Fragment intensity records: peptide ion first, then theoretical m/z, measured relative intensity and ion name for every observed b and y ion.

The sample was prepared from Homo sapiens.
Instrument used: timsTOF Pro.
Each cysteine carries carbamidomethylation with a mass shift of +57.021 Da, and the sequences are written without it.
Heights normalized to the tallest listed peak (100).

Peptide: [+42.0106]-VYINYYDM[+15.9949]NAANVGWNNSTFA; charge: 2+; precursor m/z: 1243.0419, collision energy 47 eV
237.123 18.8 "y2"
305.150 96.9 "b2"
338.171 76.6 "y3"
418.234 92.2 "b3"
425.203 87.5 "y4"
532.277 93.8 "b4"
539.246 76.6 "y5"
653.289 98.4 "y6"
695.340 70.3 "b5"
839.368 35.9 "y7"
858.403 50.0 "b6"
896.390 90.6 "y8"
973.430 18.8 "b7"
995.458 40.6 "y9"
1109.501 95.3 "y10"
1120.466 93.8 "b8"
1180.538 100.0 "y11"
1234.509 35.9 "b9"
1251.575 17.2 "y12"
1305.546 81.2 "b10"
1365.618 76.6 "y13"
1376.583 40.6 "b11"
1589.694 56.2 "b13"
1646.716 35.9 "b14"

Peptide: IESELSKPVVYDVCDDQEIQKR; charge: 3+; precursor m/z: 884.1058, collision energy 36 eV
303.214 51.1 "y2"
431.272 52.2 "y3"
459.209 24.4 "b4"
544.357 60.0 "y4"
572.293 100.0 "b5"
645.809 68.9 "y10^2"
673.399 12.2 "y5"
787.420 54.4 "b7"
932.449 66.7 "y15^2"

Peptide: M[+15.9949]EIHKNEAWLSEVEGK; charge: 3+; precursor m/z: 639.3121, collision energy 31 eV
204.134 33.6 "y2"
277.085 19.0 "b2"
333.177 33.6 "y3"
390.169 23.3 "b3"
432.245 11.1 "y4"
449.708 34.0 "b7^2"
474.245 19.8 "y8^2"
485.227 56.5 "b8^2"
509.764 16.2 "y9^2"
527.228 27.7 "b4"
561.288 21.3 "y5"
578.266 24.9 "b9^2"
634.808 22.1 "b10^2"
648.320 100.0 "y6"
655.323 19.0 "b5"
678.324 40.3 "b11^2"
695.354 22.1 "y12^2"
742.846 26.5 "b12^2"
761.404 69.2 "y7"
763.884 36.8 "y13^2"
820.426 41.9 "y14^2"
947.483 54.2 "y8"
969.446 18.6 "b8"
1147.563 20.2 "y10"
1155.525 9.9 "b9"

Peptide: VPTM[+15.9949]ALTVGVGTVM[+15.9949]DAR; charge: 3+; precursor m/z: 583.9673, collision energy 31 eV
246.156 90.7 "y2"
354.671 49.5 "y6^2"
445.212 42.1 "b4"
508.218 100.0 "y4"
510.761 43.9 "y10^2"
516.249 51.4 "b5"
607.287 77.6 "y5"
629.333 35.5 "b6"
653.345 43.9 "y13^2"
708.334 9.3 "y6"
730.380 84.1 "b7"
765.356 47.7 "y7"
864.424 18.7 "y8"
886.470 20.6 "b9"
921.446 44.8 "y9"
985.539 10.3 "b10"
1020.514 45.8 "y10"

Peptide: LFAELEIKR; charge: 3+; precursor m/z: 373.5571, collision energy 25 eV
329.716 74.8 "y5^2"
332.197 55.3 "b3"
394.237 100.0 "y6^2"
416.298 72.8 "y3"
545.341 69.9 "y4"
658.425 76.7 "y5"
787.467 36.9 "y6"
858.504 26.2 "y7"

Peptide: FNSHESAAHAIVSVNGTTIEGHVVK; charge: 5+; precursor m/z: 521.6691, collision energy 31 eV
262.119 48.9 "b2"
345.250 50.4 "y3"
349.151 42.2 "b3"
391.232 59.3 "y7^2"
482.309 36.3 "y4"
486.210 39.3 "b4"
491.212 32.6 "b9^2"
520.790 34.8 "y10^2"
526.731 100.0 "b10^2"
539.330 86.7 "y5"
583.273 42.2 "b11^2"
615.252 44.4 "b5"
632.807 38.5 "b12^2"
668.373 33.3 "y6"
676.323 43.7 "b13^2"
702.284 23.7 "b6"
773.321 45.2 "b7"
781.457 7.4 "y7"
844.358 74.8 "b8"
882.504 17.8 "y8"
916.505 17.0 "y18^2"
981.417 15.6 "b9"
983.552 43.7 "y9"
1033.500 45.9 "b20^2"
1052.454 32.6 "b10"
1154.616 50.4 "y11"

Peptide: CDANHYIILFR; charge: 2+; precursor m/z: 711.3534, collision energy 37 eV
276.065 100.0 "b2"
322.187 42.8 "y2"
347.102 40.5 "b3"
435.271 54.0 "y3"
461.145 58.7 "b4"
548.355 96.8 "y4"
598.204 49.2 "b5"
661.440 29.4 "y5"
761.267 31.7 "b6"
824.503 72.2 "y6"
874.351 28.6 "b7"
961.562 31.7 "y7"
987.435 42.8 "b8"
1075.605 16.7 "y8"
1146.642 16.7 "y9"
1261.669 46.8 "y10"

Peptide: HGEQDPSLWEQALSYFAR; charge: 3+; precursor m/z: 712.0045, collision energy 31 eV
393.224 85.1 "y3"
452.189 86.6 "b4"
556.288 82.1 "y4"
567.216 92.5 "b5"
643.320 16.4 "y5"
751.301 14.9 "b7"
756.404 16.4 "y6"
827.441 16.4 "y7"
864.385 100.0 "b8"
955.500 44.8 "y8"
1050.464 37.3 "b9"
1084.542 38.8 "y9"
1179.506 61.2 "b10"
1378.602 71.6 "b12"

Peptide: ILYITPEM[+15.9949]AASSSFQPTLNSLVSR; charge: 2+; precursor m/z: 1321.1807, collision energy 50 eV
227.175 45.7 "b2"
262.151 66.7 "y2"
361.219 71.6 "y3"
390.239 34.6 "b3"
474.303 76.6 "y4"
503.323 62.9 "b4"
561.336 17.3 "y5"
604.370 93.8 "b5"
675.378 100.0 "y6"
889.510 61.7 "y8"
986.563 72.9 "y9"
1048.538 48.1 "b9"
1114.621 76.6 "y10"
1119.575 65.4 "b10"
1261.690 54.3 "y11"
1348.722 54.3 "y12"
1655.799 13.6 "b15"

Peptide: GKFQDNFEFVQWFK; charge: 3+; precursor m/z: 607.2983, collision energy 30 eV
294.181 29.3 "y2"
419.198 18.4 "b7^2"
427.732 34.5 "y6^2"
461.251 42.5 "b4"
480.261 56.3 "y3"
576.278 29.3 "b5"
606.788 45.4 "b10^2"
608.319 100.0 "y4"
680.322 27.6 "y10^2"
690.321 47.7 "b6"
707.388 37.4 "y5"
837.389 31.6 "b7"
837.391 20.1 "b13^2"
854.456 93.7 "y6"
966.432 12.6 "b8"
983.499 38.5 "y7"
1113.500 43.1 "b9"
1130.567 12.6 "y8"

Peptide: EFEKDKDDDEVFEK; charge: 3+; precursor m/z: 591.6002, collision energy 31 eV
276.155 73.9 "y2"
277.118 59.9 "b2"
423.224 84.5 "y3"
446.706 38.0 "b7^2"
504.219 36.6 "b8^2"
522.292 44.4 "y4"
534.256 18.3 "b4"
561.733 100.0 "b9^2"
620.272 56.3 "y10^2"
626.254 39.4 "b10^2"
651.335 23.2 "y5"
675.788 41.6 "b11^2"
684.320 45.8 "y11^2"
748.841 43.0 "y12^2"
749.323 38.0 "b12^2"
766.362 54.2 "y6"
822.375 45.1 "y13^2"
881.389 47.2 "y7"
892.405 45.8 "b7"
996.416 39.4 "y8"
1007.432 24.6 "b8"
1122.459 38.7 "b9"
1124.511 7.0 "y9"
1239.538 8.5 "y10"
1251.501 37.3 "b10"

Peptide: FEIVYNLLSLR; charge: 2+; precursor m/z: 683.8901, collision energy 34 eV
277.118 100.0 "b2"
288.203 8.7 "y2"
375.235 19.9 "y3"
390.202 71.6 "b3"
488.319 41.2 "y4"
489.271 21.2 "b4"
601.403 34.6 "y5"
652.334 13.0 "b5"
715.446 54.7 "y6"
766.377 8.5 "b6"
878.509 74.9 "y7"
879.461 7.4 "b7"
977.578 64.2 "y8"
1090.662 33.8 "y9"
1219.704 3.4 "y10"

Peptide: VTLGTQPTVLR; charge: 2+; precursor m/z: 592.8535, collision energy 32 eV
201.123 11.5 "b2"
288.203 31.8 "y2"
314.207 12.9 "b3"
371.229 6.2 "b4"
387.271 3.0 "y3"
472.277 12.4 "b5"
488.319 10.8 "y4"
585.372 100.0 "y5"
600.335 6.6 "b6"
697.388 1.4 "b7"
713.430 26.4 "y6"
798.436 1.7 "b8"
814.478 11.6 "y7"
871.500 43.4 "y8"
984.584 23.7 "y9"
1085.631 12.6 "y10"